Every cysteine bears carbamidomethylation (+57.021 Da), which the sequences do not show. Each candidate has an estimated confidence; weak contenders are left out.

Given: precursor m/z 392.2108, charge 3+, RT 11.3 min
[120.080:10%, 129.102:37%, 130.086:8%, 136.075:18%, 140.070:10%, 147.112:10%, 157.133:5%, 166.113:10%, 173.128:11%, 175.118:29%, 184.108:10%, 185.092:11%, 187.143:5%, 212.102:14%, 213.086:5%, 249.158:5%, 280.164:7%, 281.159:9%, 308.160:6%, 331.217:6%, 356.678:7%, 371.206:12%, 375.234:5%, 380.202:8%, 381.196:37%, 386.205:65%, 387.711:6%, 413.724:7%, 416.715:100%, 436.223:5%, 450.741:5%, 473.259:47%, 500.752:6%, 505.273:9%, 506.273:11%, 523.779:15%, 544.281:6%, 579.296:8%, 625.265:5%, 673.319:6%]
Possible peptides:
1) QTIAAETERR (high, 99%)
PTMs: none | Molecular formula: C47H83N17O18 | Precursor mass error: +0.3 ppm | From protein: Bifunctional glyoxylate cycle protein (icl-1, Q10663) | Species: Caenorhabditis elegans | Order not fixed by the main ion series: A5-E6, T7-E8
Annotation: y2^2 = 166.113; y1 = 175.118; b2-H2O = 212.102; b2-NH3 = 213.086; y4^2 = 281.159; y2 = 331.217; y6^2 = 381.196; precursor-H2O^3 = 386.205; y7^2 = 416.715; y8^2 = 473.259; b9^2 = 500.752; y9^2 = 523.779; y4-NH3 = 544.281; y5-NH3 = 673.319

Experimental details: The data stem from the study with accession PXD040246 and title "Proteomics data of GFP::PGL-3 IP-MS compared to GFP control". The sample is from Caenorhabditis elegans. Sample details: material: embryos; treatment: heat stress (26 °C); extract: GFP-Trap immunoprecipitation. Protease: trypsin. Mass spectrometer: Orbitrap Exploris 480. Fragmentation method: HCD.